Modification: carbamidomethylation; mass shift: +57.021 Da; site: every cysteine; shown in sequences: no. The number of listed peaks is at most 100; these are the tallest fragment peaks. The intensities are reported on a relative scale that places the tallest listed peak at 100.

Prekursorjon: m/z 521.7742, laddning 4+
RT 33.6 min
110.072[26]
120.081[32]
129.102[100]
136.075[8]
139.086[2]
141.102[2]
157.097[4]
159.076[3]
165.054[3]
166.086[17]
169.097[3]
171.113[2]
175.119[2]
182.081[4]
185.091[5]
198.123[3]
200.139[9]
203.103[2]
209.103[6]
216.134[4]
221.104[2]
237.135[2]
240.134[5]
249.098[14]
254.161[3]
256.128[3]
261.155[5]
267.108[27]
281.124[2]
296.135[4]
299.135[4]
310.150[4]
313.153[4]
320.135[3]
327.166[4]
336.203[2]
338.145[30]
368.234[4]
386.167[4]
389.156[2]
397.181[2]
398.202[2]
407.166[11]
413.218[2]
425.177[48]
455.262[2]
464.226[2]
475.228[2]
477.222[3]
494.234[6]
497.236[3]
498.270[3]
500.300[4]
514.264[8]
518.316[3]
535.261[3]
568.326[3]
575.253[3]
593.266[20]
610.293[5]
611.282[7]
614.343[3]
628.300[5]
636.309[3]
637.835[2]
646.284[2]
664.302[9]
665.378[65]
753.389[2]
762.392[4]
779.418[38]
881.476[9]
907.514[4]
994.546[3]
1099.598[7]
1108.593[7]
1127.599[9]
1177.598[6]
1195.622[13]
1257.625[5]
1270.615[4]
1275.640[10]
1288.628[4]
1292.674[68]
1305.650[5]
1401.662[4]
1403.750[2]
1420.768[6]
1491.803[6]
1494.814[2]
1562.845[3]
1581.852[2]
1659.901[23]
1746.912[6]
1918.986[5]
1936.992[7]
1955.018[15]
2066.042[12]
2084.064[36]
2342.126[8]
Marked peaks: y1 at 166.086 | y2 at 313.153 | y4 at 568.326 | y5 at 665.378 | y6 at 779.418 | y7 at 907.514 | y8 at 994.546 | y9 at 1108.593 | y10 at 1195.622 | y11 at 1292.674 | y12 at 1420.768 | y13 at 1491.803 | y14 at 1562.845 | y15 at 1659.901 | y16 at 1746.912 | y18 at 1955.018 | b2 at 267.108 | b3 at 338.145 | b4 at 425.177 | b6 at 593.266 | b7 at 664.302 | b13 at 1305.650 | b18 at 1918.986 | y6-NH3 at 762.392 | y10-H2O at 1177.598 | y11-NH3 at 1275.640 | y11-H2O^2+ at 637.835 | y12-NH3 at 1403.750 | y18-H2O at 1936.992 | b2-H2O at 249.098 | b3-H2O at 320.135 | b4-H2O at 407.166 | b6-H2O at 575.253 | b13-NH3 at 1288.628 | a3 at 310.150 | a4 at 397.181 | a7 at 636.309 | precursor at 2084.064 | int. PA-CO at 141.102 | int. SP-CO at 157.097 | int. AS at 159.076 | int. PA at 169.097 | int. SP at 185.091 | int. SK-H2O at 198.123 | int. AK at 200.139 | int. HA at 209.103 | int. SK at 216.134 | int. PAA at 240.134 | int. PR at 254.161 | int. ASP at 256.128 | int. PSN-H2O at 281.124 | int. HAS at 296.135 | int. PSN at 299.135 | int. ASPA at 327.166 | int. PSNS at 386.167 | int. PRVF at 500.300 | int. PSNSK at 514.264 | int. PSNSKN at 628.300 | H immonium at 110.072 | F immonium at 120.081
Matches: {"(ac)-SHASPAAKPSNSKNPRVFF": "near certain"}
Modified residues: acetylation on the N-terminus
Elemental formula: C93H142N28O27
Precursor mass error: +3.7 ppm
Source protein: Peptidyl-prolyl cis-trans isomerase D (Ppid, Q9CR16)
Protein's organism: Mus musculus
Measured neutral mass: 2083.068 Da

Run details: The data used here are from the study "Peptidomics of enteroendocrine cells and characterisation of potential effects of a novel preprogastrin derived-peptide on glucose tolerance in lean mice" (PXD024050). Source organism: Mus musculus. FACS-sorted cells or tissue homogenised in 6 M guanidine HCl, 80% acetonitrile precipitation, HLB µElution SPE, reduction and alkylation; nano-flow LC-MS/MS on Q Exactive Plus, data-dependent acquisition, PEAKS identification. Note that the peptides were measured with no protease digestion.